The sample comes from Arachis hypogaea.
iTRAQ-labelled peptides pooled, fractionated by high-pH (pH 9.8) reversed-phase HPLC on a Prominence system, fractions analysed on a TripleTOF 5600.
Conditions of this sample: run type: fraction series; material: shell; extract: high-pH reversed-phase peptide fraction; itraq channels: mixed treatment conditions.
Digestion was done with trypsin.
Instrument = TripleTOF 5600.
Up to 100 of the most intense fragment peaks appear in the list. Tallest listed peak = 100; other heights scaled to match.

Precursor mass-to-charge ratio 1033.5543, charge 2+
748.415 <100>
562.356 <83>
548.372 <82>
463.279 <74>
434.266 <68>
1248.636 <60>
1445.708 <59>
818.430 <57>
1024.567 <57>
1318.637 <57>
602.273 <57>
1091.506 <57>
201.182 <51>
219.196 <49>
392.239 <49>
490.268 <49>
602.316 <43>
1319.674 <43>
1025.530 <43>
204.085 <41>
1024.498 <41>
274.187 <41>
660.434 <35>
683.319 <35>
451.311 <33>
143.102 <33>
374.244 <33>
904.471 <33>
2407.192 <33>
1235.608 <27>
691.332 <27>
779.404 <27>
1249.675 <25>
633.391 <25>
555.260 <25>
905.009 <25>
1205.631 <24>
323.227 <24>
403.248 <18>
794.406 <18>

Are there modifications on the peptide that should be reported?
Yes, this peptide has an iTRAQ 8-plex tag on the N-terminus.

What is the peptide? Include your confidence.
1. [iTRAQ8plex]-SAVADNLSGESQLSEVR | 0.99

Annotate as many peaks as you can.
{"274.187": "y2", "392.239": "b1", "463.279": "b2", "490.268": "y4", "562.356": "b3", "633.391": "b4", "748.415": "b5", "818.430": "y7", "1248.636": "b10", "1318.637": "y12", "1445.708": "b12-H2O"}